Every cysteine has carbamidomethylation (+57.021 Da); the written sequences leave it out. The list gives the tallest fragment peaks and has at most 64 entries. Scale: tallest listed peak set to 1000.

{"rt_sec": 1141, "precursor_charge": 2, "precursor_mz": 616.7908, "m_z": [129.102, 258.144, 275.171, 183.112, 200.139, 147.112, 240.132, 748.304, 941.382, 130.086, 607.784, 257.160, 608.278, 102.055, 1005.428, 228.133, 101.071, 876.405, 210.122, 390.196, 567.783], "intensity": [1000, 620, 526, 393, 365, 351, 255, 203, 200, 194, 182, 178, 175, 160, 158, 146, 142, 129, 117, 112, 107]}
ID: QVEKNDEDQK (confidence 99%)
Mods: none; Theoretical neutral mass: 1231.5681 Da; Error: -0.8 ppm; Intensity explained: 87%; Backbone bonds with an ion: 6 of 9; Measured neutral mass: 1231.567 Da
Marked peaks: 147.112 [y1], 275.171 [y2], 390.196 [y3], 748.304 [y6], 876.405 [y7], 1005.428 [y8], 228.133 [b2], 129.102 [y1-H2O], 130.086 [y1-NH3], 257.160 [y2-H2O], 258.144 [y2-NH3], 210.122 [b2-H2O], 941.382 [b8-NH3], 101.071 [a1], 200.139 [a2], 607.784 [parent-H2O++], 608.278 [parent-NH3++], 102.055 [immonium E]

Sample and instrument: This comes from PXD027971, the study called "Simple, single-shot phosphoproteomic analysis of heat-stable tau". Species in the dataset: Macaca mulatta and Rattus norvegicus. Sample details: material: dorsolateral prefrontal cortex; time: 19.5 years of age; age group: aged, low tau phosphorylation; extract: heat-stable fraction, TiO2 phosphopeptide enrichment. For digestion, trypsin was used. Note that the instrument was Q Exactive.